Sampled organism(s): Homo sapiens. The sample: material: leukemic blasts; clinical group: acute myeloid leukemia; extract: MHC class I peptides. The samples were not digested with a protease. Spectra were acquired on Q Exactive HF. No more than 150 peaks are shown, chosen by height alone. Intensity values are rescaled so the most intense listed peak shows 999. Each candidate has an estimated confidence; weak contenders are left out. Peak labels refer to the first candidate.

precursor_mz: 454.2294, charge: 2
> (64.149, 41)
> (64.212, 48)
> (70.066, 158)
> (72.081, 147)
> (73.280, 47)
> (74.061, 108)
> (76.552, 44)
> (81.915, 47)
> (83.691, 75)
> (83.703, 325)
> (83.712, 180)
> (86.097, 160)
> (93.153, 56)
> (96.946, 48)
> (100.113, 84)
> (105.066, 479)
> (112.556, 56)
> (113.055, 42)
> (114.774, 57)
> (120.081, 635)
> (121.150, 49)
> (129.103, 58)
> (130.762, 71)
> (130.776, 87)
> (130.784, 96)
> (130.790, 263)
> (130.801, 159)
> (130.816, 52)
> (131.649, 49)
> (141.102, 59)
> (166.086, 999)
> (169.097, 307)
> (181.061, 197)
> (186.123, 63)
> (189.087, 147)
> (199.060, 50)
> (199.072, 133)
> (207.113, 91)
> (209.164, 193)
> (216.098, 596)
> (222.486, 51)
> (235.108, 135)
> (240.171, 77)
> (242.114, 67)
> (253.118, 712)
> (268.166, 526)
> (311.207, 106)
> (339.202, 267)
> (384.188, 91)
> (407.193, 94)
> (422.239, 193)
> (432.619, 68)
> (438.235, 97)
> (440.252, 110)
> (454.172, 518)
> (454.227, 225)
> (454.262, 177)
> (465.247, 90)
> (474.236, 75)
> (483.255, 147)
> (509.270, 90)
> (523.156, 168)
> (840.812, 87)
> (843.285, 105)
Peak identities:
166.086,y1
253.118,y2
120.081,immonium F
216.098,b2
268.166,int(PAV)
339.202,int(PAVA)
454.227,p²⁺
70.066,immonium P
483.255,b5
72.081,immonium V
235.108,y2-H2O
199.072,b2-NH3
440.252,int(PAVAT)
74.061,immonium T
407.193,y4-H2O
384.188,b4
465.247,b5-H2O
Candidates:
* SQPAVATSF: 0.99
PTMs: none; Error: -0.5 ppm; Intensity explained: 48%; Cleavages seen: 5 of 8; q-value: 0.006; Protein: Transcriptional activator Myb (MYB, P10242); Order not shown by the fragments: S1-Q2, P3-A4, A6-T7